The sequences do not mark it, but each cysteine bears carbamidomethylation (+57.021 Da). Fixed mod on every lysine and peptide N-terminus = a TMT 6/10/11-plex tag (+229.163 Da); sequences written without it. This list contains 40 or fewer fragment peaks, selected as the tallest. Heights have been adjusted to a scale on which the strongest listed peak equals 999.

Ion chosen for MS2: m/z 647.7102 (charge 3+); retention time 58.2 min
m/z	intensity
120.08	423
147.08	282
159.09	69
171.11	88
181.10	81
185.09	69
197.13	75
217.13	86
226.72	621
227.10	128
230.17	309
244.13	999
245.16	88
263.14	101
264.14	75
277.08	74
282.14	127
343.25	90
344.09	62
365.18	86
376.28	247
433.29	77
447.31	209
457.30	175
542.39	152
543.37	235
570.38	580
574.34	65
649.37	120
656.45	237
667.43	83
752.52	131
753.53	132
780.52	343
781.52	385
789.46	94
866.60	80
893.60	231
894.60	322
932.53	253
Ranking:
#1 LNLPILPTTTIGSFPQ | 99%
Calculated mass: 1940.1186 Da | Precursor error: -5.0 ppm | Matched intensity: 50% | Bonds covered: 8 of 15 | Observed mass: 1940.109 Da | Cleavage: one end was not made by the enzyme | Order not shown by the fragments: P7-F14
Assigned peaks:
m/z 147.08: y1+ +Q
m/z 244.13: y2+ +P
m/z 343.25: b1+ +L
m/z 457.30: b2+ +N
m/z 570.38: b3+ +L
m/z 667.43: b4+ +P
m/z 780.52: b5+ +I
m/z 893.60: b6+ +L
m/z 227.10: y2-NH3+
m/z 542.39: a3+
m/z 752.52: a5+
m/z 171.11: int(IG)
m/z 120.08: immonium F
m/z 230.17: intact tag

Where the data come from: Sample species: Arabidopsis thaliana. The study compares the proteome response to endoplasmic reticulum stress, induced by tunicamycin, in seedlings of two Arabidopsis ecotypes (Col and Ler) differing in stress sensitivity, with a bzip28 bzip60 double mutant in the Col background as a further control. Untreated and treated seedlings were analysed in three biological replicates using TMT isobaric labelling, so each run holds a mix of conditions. Sample details: material: whole seedlings. Protease for the digest: trypsin. Setup: Q Exactive, HCD.